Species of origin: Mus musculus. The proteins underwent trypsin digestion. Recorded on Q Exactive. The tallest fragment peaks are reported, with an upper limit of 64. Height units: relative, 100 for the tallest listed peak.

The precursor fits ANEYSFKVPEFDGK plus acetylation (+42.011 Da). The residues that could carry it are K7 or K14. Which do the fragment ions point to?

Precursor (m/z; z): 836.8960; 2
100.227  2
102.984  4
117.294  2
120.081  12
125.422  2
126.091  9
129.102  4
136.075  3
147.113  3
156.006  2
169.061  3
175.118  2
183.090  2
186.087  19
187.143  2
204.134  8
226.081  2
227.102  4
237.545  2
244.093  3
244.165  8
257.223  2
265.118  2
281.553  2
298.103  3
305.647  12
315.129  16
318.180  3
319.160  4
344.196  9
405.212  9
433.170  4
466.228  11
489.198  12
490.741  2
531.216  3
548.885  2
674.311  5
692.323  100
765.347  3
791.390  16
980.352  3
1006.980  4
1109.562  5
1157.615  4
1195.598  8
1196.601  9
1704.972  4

What is seen for y4 at 466.228, y6 at 692.323 and y7 at 791.390 fits K7 and does not fit K14. The modification resides on K7; written in full, ANEYSFK(+42.01)VPEFDGK.

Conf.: confident
Annotation:
147.113  y1
204.134  y2
319.160  y3
466.228  y4
692.323  y6
791.390  y7
1195.598  y10
186.087  b2
315.129  b3
129.102  y1-18
674.311  y6-18
169.061  b2-17
298.103  b3-17
226.081  int. NE-18
227.102  int. PE
244.093  int. NE
318.180  int. FK(+42.01)
405.212  int. SFK(+42.01)
489.198  int. PEFD
120.081  Imm-F
126.091  Imm-K(ac)-17
136.075  Imm-Y
1196.601  y10 M+1